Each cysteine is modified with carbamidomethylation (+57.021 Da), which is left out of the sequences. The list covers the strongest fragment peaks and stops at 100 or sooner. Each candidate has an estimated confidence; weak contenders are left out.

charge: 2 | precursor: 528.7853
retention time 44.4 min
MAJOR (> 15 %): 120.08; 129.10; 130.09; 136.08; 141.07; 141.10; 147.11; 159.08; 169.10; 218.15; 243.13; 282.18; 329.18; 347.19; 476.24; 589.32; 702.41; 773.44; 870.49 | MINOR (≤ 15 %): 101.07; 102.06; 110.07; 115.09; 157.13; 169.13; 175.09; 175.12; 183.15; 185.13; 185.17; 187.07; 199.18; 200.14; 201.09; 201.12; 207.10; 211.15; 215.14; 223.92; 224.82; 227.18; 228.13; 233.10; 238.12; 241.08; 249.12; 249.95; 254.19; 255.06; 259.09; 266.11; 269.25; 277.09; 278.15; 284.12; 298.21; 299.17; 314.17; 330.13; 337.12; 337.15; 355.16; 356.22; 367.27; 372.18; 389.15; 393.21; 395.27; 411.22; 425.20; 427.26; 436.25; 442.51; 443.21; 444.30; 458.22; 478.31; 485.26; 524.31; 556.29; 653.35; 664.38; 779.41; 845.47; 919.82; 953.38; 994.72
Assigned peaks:
m/z 147.11: y1
m/z 218.15: y2
m/z 347.19: y3
m/z 476.24: y4
m/z 589.32: y5
m/z 702.41: y6
m/z 773.44: y7
m/z 870.49: y8
m/z 187.07: b2
m/z 284.12: b3
m/z 355.16: b4
m/z 129.10: y1-H2O
m/z 130.09: y1-NH3
m/z 200.14: y2-H2O
m/z 201.12: y2-NH3
m/z 329.18: y3-H2O
m/z 458.22: y4-H2O
m/z 266.11: b3-H2O
m/z 337.15: b4-H2O
m/z 159.08: a2
m/z 141.10: internal-AP-CO
m/z 157.13: internal-AL-CO
m/z 169.10: internal-AP
m/z 185.13: internal-AL
m/z 199.18: internal-LL-CO
m/z 201.09: internal-EA
m/z 215.14: internal-LE-CO
m/z 227.18: internal-LL
m/z 241.08: internal-EE-H2O
m/z 243.13: internal-LE
m/z 259.09: internal-EE
m/z 282.18: internal-PAL
m/z 298.21: internal-ALL
m/z 330.13: internal-EEA
m/z 356.22: internal-LLE
m/z 372.18: internal-LEE
m/z 395.27: internal-PALL
m/z 427.26: internal-ALLE
m/z 443.21: internal-LEEA
m/z 485.26: internal-LLEE
m/z 524.31: internal-PALLE
m/z 653.35: internal-PALLEE
m/z 102.06: immonium E
Suggested sequence: DAPALLEEAK
P(correct): 0.99
PTMs: none
Chemical formula: C46H77N11O17
Intensity explained: 81%
Bond coverage: 8 of 9
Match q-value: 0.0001
From protein: Guanylate cyclase domain-containing protein (HMPREF9195_01844, A0AA87TEE1)
Order taken from the database: D1-A2

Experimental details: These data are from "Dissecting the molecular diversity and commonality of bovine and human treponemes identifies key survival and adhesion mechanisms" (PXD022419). Experimental condition: organism: Treponema sp. T19; material: cell pellet. Digest: trypsin. Recorded on Q Exactive.